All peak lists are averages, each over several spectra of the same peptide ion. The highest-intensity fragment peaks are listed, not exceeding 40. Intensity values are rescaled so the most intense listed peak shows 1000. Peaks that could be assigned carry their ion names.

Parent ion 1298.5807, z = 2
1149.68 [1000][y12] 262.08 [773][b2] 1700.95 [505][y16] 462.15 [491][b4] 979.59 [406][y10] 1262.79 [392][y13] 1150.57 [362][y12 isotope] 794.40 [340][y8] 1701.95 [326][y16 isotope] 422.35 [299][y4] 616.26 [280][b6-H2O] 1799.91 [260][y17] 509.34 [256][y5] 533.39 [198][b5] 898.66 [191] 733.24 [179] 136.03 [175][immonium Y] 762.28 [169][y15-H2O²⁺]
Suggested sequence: NM[Oxidation]AEATYVC[Carbamidomethyl]DYILGGQLDGSSSTK
Probability: 90%
Mods: oxidation on M2 and carbamidomethylation on C9
Bond coverage: 11 of 23
Order not fixed by the main ion series: N1-M2, A3-E4, T6-Y7, C9-Y11, L13-G14, G15-Q16, L17-G19, S21-K24

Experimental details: The sample was taken from Zea mays. Note that fragmentation was by HCD. Low-resolution MS/MS; allow 0.5 m/z on fragment masses.